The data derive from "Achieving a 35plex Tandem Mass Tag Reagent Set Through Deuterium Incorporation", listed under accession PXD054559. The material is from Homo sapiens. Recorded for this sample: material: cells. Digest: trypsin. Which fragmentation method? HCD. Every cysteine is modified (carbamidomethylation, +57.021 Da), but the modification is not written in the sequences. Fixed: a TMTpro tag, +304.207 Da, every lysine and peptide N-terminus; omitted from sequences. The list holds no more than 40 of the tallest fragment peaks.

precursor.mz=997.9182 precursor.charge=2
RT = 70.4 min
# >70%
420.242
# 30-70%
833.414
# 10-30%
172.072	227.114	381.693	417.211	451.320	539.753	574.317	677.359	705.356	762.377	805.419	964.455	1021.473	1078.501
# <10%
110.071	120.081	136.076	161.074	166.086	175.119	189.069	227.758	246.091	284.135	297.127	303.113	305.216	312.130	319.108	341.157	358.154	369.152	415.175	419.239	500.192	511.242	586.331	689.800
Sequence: DPGMGAMGGMGGGM[Oxidation]GGGMF (0.55) / DPGMGAMGGM[Oxidation]GGGMGGGMF (0.40)
Protein: 60 kDa heat shock protein, mitochondrial (HSPD1, P10809); Taxon: Homo sapiens
Peaks accounted for (best match):
420.242  b1
833.414  b6
964.455  b7
762.377  b5
705.356  b4
1078.501  b9
1021.473  b8
574.317  b3
805.419  a6
172.072  int. GGG
677.359  a4
120.081  imm. F
303.113  int. GGMG
305.216  whole tag
246.091  int. GMG
166.086  y1
161.074  int. GM-CO
297.127  y2
319.108  int. GGGM[Oxidation]
189.069  int. GM